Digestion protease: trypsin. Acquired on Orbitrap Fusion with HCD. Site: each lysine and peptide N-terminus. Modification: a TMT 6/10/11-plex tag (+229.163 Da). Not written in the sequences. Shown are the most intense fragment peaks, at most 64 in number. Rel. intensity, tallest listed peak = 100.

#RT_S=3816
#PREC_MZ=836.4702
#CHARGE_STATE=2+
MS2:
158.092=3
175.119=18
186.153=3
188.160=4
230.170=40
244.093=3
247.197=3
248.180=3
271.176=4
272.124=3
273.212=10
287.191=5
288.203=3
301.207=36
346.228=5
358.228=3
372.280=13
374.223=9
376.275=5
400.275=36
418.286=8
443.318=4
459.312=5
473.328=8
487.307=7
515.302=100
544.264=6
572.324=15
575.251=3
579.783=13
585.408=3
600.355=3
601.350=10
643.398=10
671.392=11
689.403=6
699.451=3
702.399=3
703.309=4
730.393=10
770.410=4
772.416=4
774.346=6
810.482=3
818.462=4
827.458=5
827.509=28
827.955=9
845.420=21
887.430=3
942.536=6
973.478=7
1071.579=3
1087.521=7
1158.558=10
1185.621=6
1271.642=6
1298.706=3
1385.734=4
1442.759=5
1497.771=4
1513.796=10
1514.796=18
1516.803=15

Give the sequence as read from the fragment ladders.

The precursor ion (m/z 836.4702, charge 2+) has a neutral mass of 1670.926 Da.

y-ion series, C-terminus onward, starting at 19.018 (water plus a proton):
y1 175.119: +156.101 = R
y2 288.203: +113.084 = L/I
y 585.408: +297.205 = an open gap
y 699.451: +114.043 = N
y 827.509: +128.058 = Q
y 942.536: +115.027 = D
y 1071.579: +129.043 = E
y 1185.621: +114.042 = N
y 1298.706: +113.085 = L/I
y 1385.734: +87.028 = S
From the final y ion to the whole peptide (MH+): 286.20 = G with the terminal +229.16

b ladder, read from the N-terminal end, beginning with a proton (1.007):
b1 287.191: +286.184 = G with the terminal +229.16
b2 374.223: +87.032 = S
b3 487.307: +113.084 = L/I
b4 601.350: +114.043 = N
b5 730.393: +129.043 = E
b6 845.420: +115.027 = D
b7 973.478: +128.058 = Q
b8 1087.521: +114.043 = N
b9 1158.558: +71.037 = A
b10 1271.642: +113.084 = L/I
Between the last b ion and the whole peptide (MH+ - H2O): 382.28 = an open gap

Joining the ladders at b 1271.642 and y 288.203: 113.10 = L/I

Answer: the peptide is GSLNEDQNALLLR, with calculated mass 1670.915 Da. Caveat: nothing in these steps tells L from I.

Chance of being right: 0.90
Fragment assignments:
| m/z | ion |
|---|---|
| 175.119 | y1 |
| 288.203 | y2 |
| 585.408 | y5 |
| 699.451 | y6 |
| 827.509 | y7 |
| 942.536 | y8 |
| 1071.579 | y9 |
| 1185.621 | y10 |
| 1298.706 | y11 |
| 1385.734 | y12 |
| 287.191 | b1 |
| 374.223 | b2 |
| 487.307 | b3 |
| 601.350 | b4 |
| 730.393 | b5 |
| 845.420 | b6 |
| 973.478 | b7 |
| 1087.521 | b8 |
| 1158.558 | b9 |
| 1271.642 | b10 |
| 158.092 | y1-NH3 |
| 271.176 | y2-NH3 |
| 810.482 | y7-NH3 |
| 346.228 | a2 |
| 459.312 | a3 |
| 702.399 | a5 |
| 827.458 | precursor-H2O²⁺ |
| 827.955 | precursor-NH3²⁺ |
| 230.170 | whole tag |